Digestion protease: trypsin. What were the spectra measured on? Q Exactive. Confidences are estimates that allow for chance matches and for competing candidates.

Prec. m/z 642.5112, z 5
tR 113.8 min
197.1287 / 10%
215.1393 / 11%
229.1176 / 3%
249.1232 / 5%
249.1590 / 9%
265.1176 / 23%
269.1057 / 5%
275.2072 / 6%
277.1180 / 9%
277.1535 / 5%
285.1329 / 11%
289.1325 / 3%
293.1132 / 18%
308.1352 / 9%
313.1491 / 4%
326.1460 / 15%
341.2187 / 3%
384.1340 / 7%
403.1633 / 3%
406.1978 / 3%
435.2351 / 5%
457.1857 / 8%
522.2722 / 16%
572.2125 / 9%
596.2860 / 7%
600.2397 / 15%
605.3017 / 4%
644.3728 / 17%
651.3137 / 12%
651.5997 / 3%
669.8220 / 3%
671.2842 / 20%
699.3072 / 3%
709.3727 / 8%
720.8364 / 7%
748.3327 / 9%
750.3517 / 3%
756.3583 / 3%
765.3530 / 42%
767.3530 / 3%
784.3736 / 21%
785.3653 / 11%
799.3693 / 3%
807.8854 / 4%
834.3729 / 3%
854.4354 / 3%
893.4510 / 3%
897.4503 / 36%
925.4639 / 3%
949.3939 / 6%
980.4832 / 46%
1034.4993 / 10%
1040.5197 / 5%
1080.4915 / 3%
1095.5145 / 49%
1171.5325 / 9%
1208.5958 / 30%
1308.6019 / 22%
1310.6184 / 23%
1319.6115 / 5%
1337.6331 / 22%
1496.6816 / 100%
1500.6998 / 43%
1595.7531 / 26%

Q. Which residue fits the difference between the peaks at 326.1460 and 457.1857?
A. The gap is 131.0397, which matches methionine (M), residue mass 131.0405.

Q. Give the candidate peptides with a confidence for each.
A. TSHMDVLIHFEEGVLYEIDSKNESC[Carbamidomethyl]KK
Estimated probability: 0.99

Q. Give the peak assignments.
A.
229.12 int ID
249.12 int FE-CO
249.16 int LY-CO
265.12 int YE-CO
269.11 int HM
275.21 y2
277.12 int FE
277.15 int LY
285.13 int HF
289.13 int C[Carbamidomethyl]K
293.11 int YE
308.14 b3-H2O
326.15 b3
384.13 int HMD
406.20 int LYE
435.24 y3
457.19 b4
522.27 y4
572.21 b5
596.29 y10-NH3^2
651.31 y5
671.28 b6
748.33 y6-NH3
765.35 y6
784.37 b7
893.45 y7
897.45 b8
980.48 y8
1034.50 b9
1095.51 y9
1208.60 y10
1310.62 b11
1337.63 y11
1496.68 b13
1500.70 y12
1595.75 b14

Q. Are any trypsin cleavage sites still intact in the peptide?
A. 2, C-terminal to K21 and K26.

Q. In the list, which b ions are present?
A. b3, b4, b5, b6, b7, b8, b9, b11, b13 and b14.

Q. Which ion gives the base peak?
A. m/z: 1496.6816 | Ion: b13 | Description: the first 13 residues (TSHMDVLIHFEEG), charge 1+